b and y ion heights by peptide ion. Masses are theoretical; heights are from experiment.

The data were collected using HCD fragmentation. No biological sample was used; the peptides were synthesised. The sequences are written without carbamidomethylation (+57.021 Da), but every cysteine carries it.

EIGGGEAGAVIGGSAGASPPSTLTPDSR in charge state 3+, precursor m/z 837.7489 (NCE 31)
#1 175.12	14 (y1)
#2 243.13	10 (b2)
#3 262.15	53 (y2)
#4 300.16	2 (b3)
#5 357.18	5 (b4)
#6 414.20	2 (b5)
#7 474.23	32 (y4)
#8 487.25	10 (y9^2+)
#9 535.78	100 (y10^2+)
#10 543.24	3 (b6)
#11 575.28	22 (y5)
#12 579.29	7 (y11^2+)
#13 614.28	5 (b7)
#14 614.81	1 (y12^2+)
#15 671.30	4 (b8)
#16 688.36	8 (y6)
#17 722.36	2 (y15^2+)
#18 742.34	11 (b9)
#19 779.38	2 (y17^2+)
#20 789.41	10 (y7)
#21 835.92	2 (y18^2+)
#22 841.41	27 (b10)
#23 876.44	10 (y8)
#24 885.46	1 (y19^2+)
#25 954.49	8 (b11)
#26 973.49	37 (y9)
#27 1011.51	2 (b12)
#28 1068.53	4 (b13)
#29 1070.55	88 (y10)
#30 1155.56	1 (b14)
#31 1157.58	20 (y11)
#32 1228.62	5 (y12)
#33 1283.62	2 (b16)
#34 1285.64	10 (y13)
#35 1354.66	3 (b17)
#36 1356.68	2 (y14)
#37 1443.71	1 (y15)
#38 1557.75	2 (y17)

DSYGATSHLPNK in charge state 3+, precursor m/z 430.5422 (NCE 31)
#1 147.11	100 (y1)
#2 203.07	20 (b2)
#3 261.16	29 (y2)
#4 304.68	3 (y5^2+)
#5 358.21	33 (y3)
#6 398.72	17 (y7^2+)
#7 410.17	1 (b8^2+)
#8 423.15	1 (b4)
#9 434.24	14 (y8^2+)
#10 462.75	38 (y9^2+)
#11 471.29	11 (y4)
#12 544.28	24 (y10^2+)
#13 572.26	2 (b11^2+)
#14 608.35	3 (y5)
#15 695.38	7 (y6)
#16 796.43	7 (y7)
#17 867.47	4 (y8)
#18 924.49	5 (y9)

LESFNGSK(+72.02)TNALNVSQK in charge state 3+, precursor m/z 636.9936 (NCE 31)
#1 138.09	1 (y2^2+)
#2 147.11	62 (y1)
#3 243.13	100 (b2)
#4 275.17	12 (y2)
#5 330.17	20 (b3)
#6 362.20	54 (y3)
#7 380.22	7 (y7^2+)
#8 461.27	16 (y4)
#9 575.31	57 (y5)
#10 587.82	4 (y10^2+)
#11 591.28	3 (b5)
#12 688.40	33 (y6)
#13 759.44	19 (y7)
#14 790.41	20 (y14^2+)
#15 873.48	35 (y8)
#16 881.93	2 (b16^2+)
#17 935.45	5 (b8)
#18 974.53	20 (y9)
#19 1036.49	1 (b9)
#20 1150.54	1 (b10)
#21 1221.57	2 (b11)

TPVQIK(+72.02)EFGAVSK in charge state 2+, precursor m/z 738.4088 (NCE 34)
#1 147.11	59 (y1)
#2 199.11	65 (b2)
#3 234.14	73 (y2)
#4 298.18	54 (b3)
#5 333.21	29 (y3)
#6 404.25	25 (y4)
#7 426.23	74 (b4)
#8 461.27	35 (y5)
#9 539.32	20 (b5)
#10 608.34	49 (y6)
#11 687.89	22 (y12^2+)
#12 737.38	45 (y7)
#13 739.43	8 (b6)
#14 937.50	100 (y8)
#15 1050.58	69 (y9)
#16 1143.60	14 (b10)
#17 1178.64	62 (y10)
#18 1277.71	40 (y11)

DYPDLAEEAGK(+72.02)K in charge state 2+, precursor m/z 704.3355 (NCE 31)
#1 147.11	32 (y1)
#2 279.10	13 (b2)
#3 347.23	20 (y2)
#4 376.15	2 (b3)
#5 404.25	19 (y3)
#6 459.25	9 (y8^2+)
#7 475.29	27 (y4)
#8 491.18	2 (b4)
#9 565.29	100 (y10^2+)
#10 604.33	20 (y5)
#11 646.82	2 (y11^2+)
#12 675.30	2 (b6)
#13 733.37	39 (y6)
#14 804.41	65 (y7)
#15 917.49	31 (y8)
#16 933.38	1 (b8)
#17 1004.42	1 (b9)
#18 1032.52	40 (y9)
#19 1061.44	1 (b10)
#20 1129.57	38 (y10)

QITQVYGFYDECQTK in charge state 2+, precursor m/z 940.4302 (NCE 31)
#1 147.11	10 (y1)
#2 242.15	46 (b2)
#3 248.16	12 (y2)
#4 343.20	35 (b3)
#5 376.22	12 (y3)
#6 471.26	24 (b4)
#7 472.19	1 (y7^2+)
#8 536.25	44 (y4)
#9 570.32	17 (b5)
#10 655.77	1 (y10^2+)
#11 665.29	40 (y5)
#12 733.39	4 (b6)
#13 769.34	1 (y12^2+)
#14 780.32	27 (y6)
#15 790.41	2 (b7)
#16 819.86	1 (y13^2+)
#17 876.40	6 (y14^2+)
#18 937.48	1 (b8)
#19 943.38	34 (y7)
#20 1090.45	23 (y8)
#21 1100.54	3 (b9)
#22 1147.47	77 (y9)
#23 1310.54	100 (y10)
#24 1409.60	32 (y11)
#25 1537.66	7 (y12)
#26 1638.71	24 (y13)

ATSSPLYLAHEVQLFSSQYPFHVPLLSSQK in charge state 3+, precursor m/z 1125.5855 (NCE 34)
#1 147.11	18 (y1)
#2 173.09	11 (b2)
#3 362.20	17 (y3)
#4 449.24	15 (y4)
#5 772.46	100 (y7)
#6 871.52	13 (y8)
#7 1252.70	34 (y11)
#8 1269.65	11 (b12)
#9 1350.68	12 (b24^2+)
#10 1397.71	12 (b13)

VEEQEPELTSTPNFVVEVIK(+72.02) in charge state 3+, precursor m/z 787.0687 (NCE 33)
#1 110.07	16 (y1^2+)
#2 216.15	12 (y3^2+)
#3 229.12	100 (b2)
#4 558.82	34 (y9^2+)
#5 560.33	25 (y4)
#6 615.26	37 (b5)
#7 659.40	40 (y5)
#8 703.38	15 (y12^2+)
#9 758.47	18 (y6)
#10 841.36	35 (b7)
#11 905.53	18 (y7)
#12 954.44	19 (b8)
#13 1019.58	33 (y8)
#14 1116.63	89 (y9)
#15 1217.68	19 (y10)

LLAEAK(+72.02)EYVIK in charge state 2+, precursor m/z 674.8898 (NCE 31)
#1 147.11	61 (y1)
#2 227.18	100 (b2)
#3 260.20	20 (y2)
#4 298.21	19 (b3)
#5 359.27	13 (y3)
#6 426.25	12 (y6^2+)
#7 461.77	13 (y7^2+)
#8 495.76	2 (b8^2+)
#9 522.33	9 (y4)
#10 545.29	9 (b9^2+)
#11 561.81	3 (y9^2+)
#12 618.35	12 (y10^2+)
#13 651.37	13 (y5)
#14 827.45	4 (b7)
#15 851.49	12 (y6)
#16 922.52	52 (y7)
#17 990.51	1 (b8)
#18 1051.57	24 (y8)
#19 1089.58	2 (b9)
#20 1122.60	87 (y9)
#21 1235.69	1 (y10)

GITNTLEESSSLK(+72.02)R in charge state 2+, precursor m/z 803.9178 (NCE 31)
#1 171.11	49 (b2)
#2 175.12	100 (y1)
#3 272.16	28 (b3)
#4 375.24	21 (y2)
#5 386.20	12 (b4)
#6 487.25	4 (b5)
#7 488.32	12 (y3)
#8 504.25	1 (y8^2+)
#9 575.35	23 (y4)
#10 600.34	1 (b6)
#11 662.38	28 (y5)
#12 729.38	1 (b7)
#13 749.42	30 (y6)
#14 858.42	8 (b8)
#15 878.46	12 (y7)
#16 945.45	4 (b9)
#17 1007.50	44 (y8)
#18 1120.58	29 (y9)
#19 1221.63	8 (y10)
#20 1335.68	4 (y11)
#21 1436.72	2 (y12)

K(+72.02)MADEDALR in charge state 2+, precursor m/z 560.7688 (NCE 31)
#1 175.12	41 (y1)
#2 288.20	5 (y2)
#3 332.16	15 (b2)
#4 359.24	13 (y3)
#5 403.20	11 (b3)
#6 474.27	8 (y4)
#7 518.23	3 (b4)
#8 603.31	19 (y5)
#9 718.34	17 (y6)
#10 789.37	100 (y7)
#11 920.41	41 (y8)

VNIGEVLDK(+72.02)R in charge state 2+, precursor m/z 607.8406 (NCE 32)
#1 175.12	17 (y1)
#2 214.12	100 (b2)
#3 327.20	5 (b3)
#4 375.24	40 (y2)
#5 384.22	1 (b4)
#6 444.74	1 (y7^2+)
#7 490.26	14 (y3)
#8 501.28	3 (y8^2+)
#9 513.27	6 (b5)
#10 520.78	1 (b9^2+)
#11 603.35	31 (y4)
#12 612.34	2 (b6)
#13 702.41	32 (y5)
#14 831.46	14 (y6)
#15 888.48	92 (y7)
#16 1001.56	30 (y8)
#17 1115.61	6 (y9)